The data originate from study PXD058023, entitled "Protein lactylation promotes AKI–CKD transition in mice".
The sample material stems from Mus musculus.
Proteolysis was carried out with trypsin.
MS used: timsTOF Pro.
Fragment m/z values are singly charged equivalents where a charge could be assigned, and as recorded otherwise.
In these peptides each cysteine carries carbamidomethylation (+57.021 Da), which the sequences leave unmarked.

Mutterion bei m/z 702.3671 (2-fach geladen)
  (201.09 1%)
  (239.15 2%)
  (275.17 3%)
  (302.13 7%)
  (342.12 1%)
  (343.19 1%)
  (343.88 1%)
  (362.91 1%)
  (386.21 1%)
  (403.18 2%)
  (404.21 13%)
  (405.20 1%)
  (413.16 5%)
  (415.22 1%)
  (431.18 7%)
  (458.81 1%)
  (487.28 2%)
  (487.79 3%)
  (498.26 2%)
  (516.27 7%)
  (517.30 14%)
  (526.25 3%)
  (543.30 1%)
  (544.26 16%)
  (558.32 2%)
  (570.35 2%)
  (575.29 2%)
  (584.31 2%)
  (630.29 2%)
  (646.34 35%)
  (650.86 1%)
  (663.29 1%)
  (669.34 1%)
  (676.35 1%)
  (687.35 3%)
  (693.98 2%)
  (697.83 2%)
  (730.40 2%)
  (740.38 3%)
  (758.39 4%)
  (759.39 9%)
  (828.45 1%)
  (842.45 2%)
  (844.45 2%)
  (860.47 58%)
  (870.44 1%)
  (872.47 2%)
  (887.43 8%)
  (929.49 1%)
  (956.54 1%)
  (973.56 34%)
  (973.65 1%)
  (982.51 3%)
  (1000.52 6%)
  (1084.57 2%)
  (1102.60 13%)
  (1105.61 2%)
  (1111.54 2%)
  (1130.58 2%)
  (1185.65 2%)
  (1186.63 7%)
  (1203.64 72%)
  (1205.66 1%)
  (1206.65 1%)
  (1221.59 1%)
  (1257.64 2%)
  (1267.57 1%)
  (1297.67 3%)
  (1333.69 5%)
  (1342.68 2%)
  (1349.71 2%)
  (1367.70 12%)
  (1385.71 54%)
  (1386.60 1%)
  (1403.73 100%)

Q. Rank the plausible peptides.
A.
1. AETELK(hib)ELEQK (probable)

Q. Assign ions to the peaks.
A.
201.09: b2
275.17: y2
302.13: b3
403.18: a4
404.21: y3
413.16: b4-H2O
431.18: b4
487.28: y7^2
516.27: a5
517.30: y4
526.25: b5-H2O
544.26: b5
558.32: internal TELK(hib)
570.35: internal LK(hib)EL
646.34: y5
730.40: a6
740.38: b6-H2O
758.39: b6
842.45: y6-H2O
860.47: y6
887.43: b7
956.54: y7-NH3
973.56: y7
982.51: b8-H2O
1000.52: b8
1102.60: y8
1111.54: b9-H2O
1185.65: y9-H2O
1186.63: y9-NH3
1203.64: y9
1403.73: p

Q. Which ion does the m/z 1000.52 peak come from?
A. The peak at m/z 1000.52 comes from b8, that is, the first 8 residues (AETELKEL), charge 1+.

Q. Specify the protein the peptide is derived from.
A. Myosin-11 (Myh11, O08638), residues 871 to 881.

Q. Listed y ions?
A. y2, y3, y4, y5, y6, y7, y8 and y9.